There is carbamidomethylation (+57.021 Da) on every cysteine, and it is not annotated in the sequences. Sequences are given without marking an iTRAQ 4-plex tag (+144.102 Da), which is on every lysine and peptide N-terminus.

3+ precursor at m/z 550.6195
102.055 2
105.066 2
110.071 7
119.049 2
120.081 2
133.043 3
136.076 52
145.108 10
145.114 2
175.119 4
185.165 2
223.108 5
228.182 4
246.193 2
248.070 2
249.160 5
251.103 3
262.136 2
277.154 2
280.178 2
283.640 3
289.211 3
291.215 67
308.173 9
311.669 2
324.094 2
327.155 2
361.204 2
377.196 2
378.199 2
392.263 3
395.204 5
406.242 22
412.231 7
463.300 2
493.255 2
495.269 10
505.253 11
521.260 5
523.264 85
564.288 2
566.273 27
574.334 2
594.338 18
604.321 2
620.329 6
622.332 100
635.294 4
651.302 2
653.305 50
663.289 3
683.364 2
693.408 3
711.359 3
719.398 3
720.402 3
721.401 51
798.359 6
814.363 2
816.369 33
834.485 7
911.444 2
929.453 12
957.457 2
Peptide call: YSQVVIYSCDK (99%)
Modifications: only the fixed ones
Molecular formula: C68[13C]6H116N16[15N]2O22S
Calculated monoisotopic mass: 1648.8374 Da
Precursor error: -0.5 ppm
Explained intensity: 87%
Bonds covered: 10 of 10
Protein's organism: Mus musculus
Residues the ladder does not order: none
Peak annotations:
102.055 2 ?
105.066 2 ?
110.071 7 ?
119.049 2 ?
120.081 2 ?
133.043 3 immonium C(cam)
136.076 52 immonium Y
145.108 10 intact tag
145.114 2 ?
175.119 4 ?
185.165 2 ?
223.108 5 internal YS-CO
228.182 4 ?
246.193 2 ?
248.070 2 internal SC
249.160 5 internal IY-CO
251.103 3 internal YS
262.136 2 ?
277.154 2 internal IY
280.178 2 a1+
283.640 3 y3++
289.211 3 ?
291.215 67 y1+
308.173 9 b1+
311.669 2 ?
324.094 2 ?
327.155 2 y4++
361.204 2 ?
377.196 2 b2-H2O+
378.199 2 ?
392.263 3 ?
395.204 5 b2+
406.242 22 y2+
412.231 7 ?
463.300 2 ?
493.255 2 ?
495.269 10 a3+
505.253 11 b3-H2O+
521.260 5 ?
523.264 85 b3+
564.288 2 ?
566.273 27 y3+
574.334 2 ?
594.338 18 a4+
604.321 2 b4-H2O+
620.329 6 ?
622.332 100 b4+
635.294 4 y4-H2O+
651.302 2 ?
653.305 50 y4+
663.289 3 ?
683.364 2 ?
693.408 3 a5+
711.359 3 ?
719.398 3 ?
720.402 3 ?
721.401 51 b5+
798.359 6 y5-H2O+
814.363 2 ?
816.369 33 y5+
834.485 7 b6+
911.444 2 y6-H2O+
929.453 12 y6+
957.457 2 ?

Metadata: Origin (species): Mus musculus. Cmtm4 knockout mice made by CRISPR-Cas9 show male infertility. Sperm proteins from pooled knockout and wild-type mice were compared by iTRAQ-labelled quantitative proteomics. The sample: material: sperm; itraq mix: Cmtm4 knockout and wild type. Digestion enzyme: trypsin. The spectra were recorded on Q Exactive.